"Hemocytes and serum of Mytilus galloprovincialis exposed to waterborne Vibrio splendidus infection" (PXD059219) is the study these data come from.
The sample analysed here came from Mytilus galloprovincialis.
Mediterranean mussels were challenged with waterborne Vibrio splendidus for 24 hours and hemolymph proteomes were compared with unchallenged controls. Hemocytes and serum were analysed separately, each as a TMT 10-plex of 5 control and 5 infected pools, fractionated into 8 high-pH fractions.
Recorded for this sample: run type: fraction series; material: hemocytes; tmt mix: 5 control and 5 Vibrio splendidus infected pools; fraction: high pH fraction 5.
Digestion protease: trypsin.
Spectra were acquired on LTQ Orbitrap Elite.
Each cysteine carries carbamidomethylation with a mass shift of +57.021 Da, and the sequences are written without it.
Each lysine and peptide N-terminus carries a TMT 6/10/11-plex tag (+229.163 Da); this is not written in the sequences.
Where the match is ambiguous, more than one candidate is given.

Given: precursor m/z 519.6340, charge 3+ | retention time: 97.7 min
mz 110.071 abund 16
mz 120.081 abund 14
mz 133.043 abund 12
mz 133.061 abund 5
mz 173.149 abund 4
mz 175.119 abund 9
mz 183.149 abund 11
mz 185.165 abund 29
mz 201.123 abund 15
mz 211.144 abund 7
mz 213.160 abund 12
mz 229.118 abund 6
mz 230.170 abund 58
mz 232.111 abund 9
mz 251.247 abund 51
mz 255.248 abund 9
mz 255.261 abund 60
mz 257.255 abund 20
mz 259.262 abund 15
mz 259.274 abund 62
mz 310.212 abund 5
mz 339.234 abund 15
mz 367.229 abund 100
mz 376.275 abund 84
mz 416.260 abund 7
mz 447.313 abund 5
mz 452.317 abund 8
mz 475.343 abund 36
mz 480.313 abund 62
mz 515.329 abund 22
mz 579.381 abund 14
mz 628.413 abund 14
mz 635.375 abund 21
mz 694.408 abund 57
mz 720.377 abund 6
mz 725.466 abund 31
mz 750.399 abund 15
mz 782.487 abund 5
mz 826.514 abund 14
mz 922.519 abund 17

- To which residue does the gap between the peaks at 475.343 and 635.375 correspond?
  Gap 160.032: cysteine (C) with carbamidomethylation, residue mass 160.031.

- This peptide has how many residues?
  Length: 9 residues.

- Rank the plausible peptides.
  * HLVDLDCVK [0.99]

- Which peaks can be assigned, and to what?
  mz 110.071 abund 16 [H immonium]
mz 120.081 abund 14 [unassigned]
mz 133.043 abund 12 [C(cam) immonium]
mz 133.061 abund 5 [unassigned]
mz 173.149 abund 4 [unassigned]
mz 175.119 abund 9 [unassigned]
mz 183.149 abund 11 [unassigned]
mz 185.165 abund 29 [internal LV-CO]
mz 201.123 abund 15 [internal DL-CO]
mz 211.144 abund 7 [unassigned]
mz 213.160 abund 12 [internal LV]
mz 229.118 abund 6 [internal DL]
mz 230.170 abund 58 [whole tag]
mz 232.111 abund 9 [unassigned]
mz 251.247 abund 51 [unassigned]
mz 255.248 abund 9 [unassigned]
mz 255.261 abund 60 [unassigned]
mz 257.255 abund 20 [unassigned]
mz 259.262 abund 15 [unassigned]
mz 259.274 abund 62 [unassigned]
mz 310.212 abund 5 [unassigned]
mz 339.234 abund 15 [a1]
mz 367.229 abund 100 [b1]
mz 376.275 abund 84 [y1]
mz 416.260 abund 7 [unassigned]
mz 447.313 abund 5 [unassigned]
mz 452.317 abund 8 [a2]
mz 475.343 abund 36 [y2]
mz 480.313 abund 62 [b2]
mz 515.329 abund 22 [unassigned]
mz 579.381 abund 14 [b3]
mz 628.413 abund 14 [unassigned]
mz 635.375 abund 21 [y3]
mz 694.408 abund 57 [b4]
mz 720.377 abund 6 [unassigned]
mz 725.466 abund 31 [unassigned]
mz 750.399 abund 15 [y4]
mz 782.487 abund 5 [unassigned]
mz 826.514 abund 14 [unassigned]
mz 922.519 abund 17 [b6]

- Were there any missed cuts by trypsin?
  The peptide contains none.